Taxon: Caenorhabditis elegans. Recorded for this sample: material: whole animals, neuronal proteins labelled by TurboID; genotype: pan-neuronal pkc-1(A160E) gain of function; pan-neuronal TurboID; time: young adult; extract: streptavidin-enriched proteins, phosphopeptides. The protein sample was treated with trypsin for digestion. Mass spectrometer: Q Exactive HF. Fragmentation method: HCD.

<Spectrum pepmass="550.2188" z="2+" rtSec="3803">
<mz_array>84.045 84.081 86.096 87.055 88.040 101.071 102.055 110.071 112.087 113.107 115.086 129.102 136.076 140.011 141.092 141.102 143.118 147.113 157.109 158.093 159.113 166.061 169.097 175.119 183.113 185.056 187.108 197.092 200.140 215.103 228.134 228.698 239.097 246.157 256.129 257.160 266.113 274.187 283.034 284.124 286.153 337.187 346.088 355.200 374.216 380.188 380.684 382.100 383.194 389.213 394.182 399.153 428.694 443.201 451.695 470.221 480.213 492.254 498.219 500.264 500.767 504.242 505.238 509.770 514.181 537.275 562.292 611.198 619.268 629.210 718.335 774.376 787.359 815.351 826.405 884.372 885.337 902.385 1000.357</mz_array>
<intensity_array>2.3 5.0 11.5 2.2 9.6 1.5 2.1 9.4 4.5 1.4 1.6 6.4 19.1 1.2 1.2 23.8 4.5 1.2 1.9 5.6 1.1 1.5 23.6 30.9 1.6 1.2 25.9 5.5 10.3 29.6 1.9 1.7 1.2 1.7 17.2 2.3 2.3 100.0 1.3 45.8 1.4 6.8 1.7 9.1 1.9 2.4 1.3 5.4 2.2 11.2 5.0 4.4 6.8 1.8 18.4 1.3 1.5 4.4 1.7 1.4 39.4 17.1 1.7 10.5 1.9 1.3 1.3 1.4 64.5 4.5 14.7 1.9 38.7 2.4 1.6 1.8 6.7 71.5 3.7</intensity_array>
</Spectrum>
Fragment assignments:
88.04 → imm. D
112.09 → imm. R-NH3
157.11 → y1-H2O
158.09 → y1-NH3
175.12 → y1
187.11 → a2
197.09 → b2-H2O
215.10 → b2
257.16 → y2-NH3
274.19 → y2
283.03 → internal-DS[Phospho]
284.12 → b3-H3PO4
346.09 → internal-DDD
382.10 → b3
383.19 → b4-H3PO4
389.21 → y3
394.18 → y7-H3PO4++
451.70 → y8-H3PO4++
498.22 → b5-H3PO4
504.24 → y4
619.27 → y5
718.34 → y6
787.36 → y7-H3PO4
885.34 → y7
902.39 → y8-H3PO4
1000.36 → y8
Candidate: VDS[Phospho]VDDDVR 99%
Mods: phosphorylation on S3
Elemental formula: C40H67N12O22P
Theoretical neutral mass: 1098.4230 Da
Bond coverage: 8 of 8
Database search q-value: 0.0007
Residues whose order the peaks leave open: none